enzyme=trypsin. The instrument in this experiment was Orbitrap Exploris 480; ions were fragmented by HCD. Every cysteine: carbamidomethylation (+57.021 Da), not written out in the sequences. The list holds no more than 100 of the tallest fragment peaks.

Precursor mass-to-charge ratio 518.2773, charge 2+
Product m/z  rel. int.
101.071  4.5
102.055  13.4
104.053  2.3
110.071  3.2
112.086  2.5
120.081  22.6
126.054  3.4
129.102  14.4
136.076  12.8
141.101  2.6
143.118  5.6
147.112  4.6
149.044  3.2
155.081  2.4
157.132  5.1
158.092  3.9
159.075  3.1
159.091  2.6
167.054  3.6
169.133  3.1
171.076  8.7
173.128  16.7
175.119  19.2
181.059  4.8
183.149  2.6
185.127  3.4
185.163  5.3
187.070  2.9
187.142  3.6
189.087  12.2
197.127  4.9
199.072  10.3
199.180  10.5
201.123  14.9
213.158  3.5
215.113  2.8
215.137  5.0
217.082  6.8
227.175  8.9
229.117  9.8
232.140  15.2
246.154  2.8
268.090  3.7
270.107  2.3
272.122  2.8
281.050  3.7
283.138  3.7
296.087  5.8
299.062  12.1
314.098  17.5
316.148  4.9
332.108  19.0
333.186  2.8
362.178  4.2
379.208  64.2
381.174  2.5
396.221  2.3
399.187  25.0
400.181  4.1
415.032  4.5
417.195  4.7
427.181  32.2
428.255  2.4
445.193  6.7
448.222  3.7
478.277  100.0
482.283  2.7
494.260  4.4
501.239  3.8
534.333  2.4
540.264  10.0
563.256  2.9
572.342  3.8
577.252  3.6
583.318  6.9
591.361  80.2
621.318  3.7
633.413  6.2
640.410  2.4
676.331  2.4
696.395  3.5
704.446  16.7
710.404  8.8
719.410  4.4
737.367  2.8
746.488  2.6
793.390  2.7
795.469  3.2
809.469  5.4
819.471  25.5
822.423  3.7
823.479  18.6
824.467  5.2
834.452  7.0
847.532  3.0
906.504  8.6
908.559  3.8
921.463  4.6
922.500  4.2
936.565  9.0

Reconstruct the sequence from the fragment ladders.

Precursor m/z 518.2773, charge 2+, neutral mass 1034.540 Da.

y ladder (C-terminus first), start = water + proton (19.018):
y1 175.119: +156.101 = R
y2 232.140: +57.021 = G
y3 379.208: +147.068 = F
y4 478.277: +99.069 = V
y5 591.361: +113.084 = L/I
y6 704.446: +113.085 = L/I
y7 819.471: +115.025 = D
y8 906.504: +87.033 = S
From the last y ion to the intact peptide (MH+): 129.04 = E

b ions, from the N-terminus, starting at a proton (1.007):
b2 217.082: +216.075 = a mass that would fit D + T, or E + S
b3 332.108: +115.026 = D
b4 445.193: +113.085 = L/I

ESDLLVFGR, calculated mass 1034.540 Da, is the peptide that was matched. The masses do not tell L from I, so that choice is not read from the ladders.

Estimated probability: 0.99
Assigned peaks: 102.06 -> a1, 112.09 -> Imm-R-NH3, 120.08 -> Imm-F, 158.09 -> y1-NH3, 175.12 -> y1, 185.16 -> LV-CO internal, 189.09 -> a2, 199.07 -> b2-H2O, 199.18 -> LL-CO internal, 201.12 -> DL-CO internal, 213.16 -> LV internal, 215.11 -> y2-NH3, 217.08 -> b2, 227.18 -> LL internal, 229.12 -> DL internal, 232.14 -> y2, 314.10 -> b3-H2O, 316.15 -> SDL internal, 332.11 -> b3, 362.18 -> y3-NH3, 379.21 -> y3, 417.20 -> a4, 427.18 -> b4-H2O, 445.19 -> b4, 478.28 -> y4, 540.26 -> b5-H2O, 591.36 -> y5, 704.45 -> y6, 819.47 -> y7, 906.50 -> y8